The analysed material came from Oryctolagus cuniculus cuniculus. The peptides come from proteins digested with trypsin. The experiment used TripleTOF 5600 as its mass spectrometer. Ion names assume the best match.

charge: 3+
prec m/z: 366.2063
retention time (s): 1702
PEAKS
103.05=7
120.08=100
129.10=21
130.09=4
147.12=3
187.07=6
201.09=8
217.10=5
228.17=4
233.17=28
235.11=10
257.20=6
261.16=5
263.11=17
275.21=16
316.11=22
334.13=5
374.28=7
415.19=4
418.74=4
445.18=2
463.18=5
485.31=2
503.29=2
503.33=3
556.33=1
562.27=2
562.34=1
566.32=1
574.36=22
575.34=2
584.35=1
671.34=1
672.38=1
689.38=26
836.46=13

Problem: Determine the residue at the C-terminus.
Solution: K (lysine).

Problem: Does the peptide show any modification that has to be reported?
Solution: No, there is none to report.

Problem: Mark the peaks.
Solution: {"y(2) +KK": 275.21, "y(3) +V": 374.28, "y(5) +AE": 574.36, "y(6) +D": 689.38, "y(7) +F": 836.46, "y(7)++": 418.74, "b(2) +FI": 261.16, "y(1)-H2O": 129.10, "y(1)-NH3": 130.09, "y(2)-H2O": 257.20, "y(4)-H2O": 485.31, "a(2)": 233.17, "internal-AE": 201.09, "internal-VK": 228.17, "internal-FD": 263.11, "internal-DAE": 316.11, "internal-DAEV": 415.19, "internal-FDAE": 463.18, "imm F": 120.08}

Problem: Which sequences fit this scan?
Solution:
* FIFDAEVKK (very high)

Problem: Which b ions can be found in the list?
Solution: b2.